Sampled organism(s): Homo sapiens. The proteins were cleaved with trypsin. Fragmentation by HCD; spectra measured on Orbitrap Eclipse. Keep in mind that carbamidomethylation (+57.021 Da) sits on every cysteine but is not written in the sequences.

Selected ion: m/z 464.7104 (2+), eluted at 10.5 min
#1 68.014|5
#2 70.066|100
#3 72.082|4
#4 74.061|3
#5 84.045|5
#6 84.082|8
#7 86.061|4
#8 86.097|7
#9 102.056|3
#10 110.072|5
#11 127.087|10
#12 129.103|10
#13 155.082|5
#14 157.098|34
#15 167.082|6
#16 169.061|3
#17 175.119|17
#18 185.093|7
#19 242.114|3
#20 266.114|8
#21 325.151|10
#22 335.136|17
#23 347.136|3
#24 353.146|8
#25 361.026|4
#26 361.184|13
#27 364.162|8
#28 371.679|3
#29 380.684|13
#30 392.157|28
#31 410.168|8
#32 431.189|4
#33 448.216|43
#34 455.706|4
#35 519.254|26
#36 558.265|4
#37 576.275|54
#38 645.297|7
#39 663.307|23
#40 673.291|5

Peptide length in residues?
A total of 10 residues.

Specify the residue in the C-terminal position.
Arginine, i.e. R.

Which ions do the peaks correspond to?
- imm P, 70.066
- a1, 84.045
- imm E, 102.056
- GP-28 internal, 127.087
- GP internal, 155.082
- PS-28 internal, 157.098
- PS-18 internal, 167.082
- b2, 169.061
- y1, 175.119
- PS internal, 185.093
- GPS internal, 242.114
- b3, 266.114
- a4, 325.151
- b4-18, 335.136
- b4, 353.146
- y3, 361.184
- y8-18^2, 371.679
- y8^2, 380.684
- b5-18, 392.157
- b5, 410.168
- y4-17, 431.189
- y4, 448.216
- precursor-18^2, 455.706
- y5, 519.254
- y6-18, 558.265
- y6, 576.275
- y7-18, 645.297
- y7, 663.307

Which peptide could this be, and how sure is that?
(-17.03)-QGPSGASGER (0.99)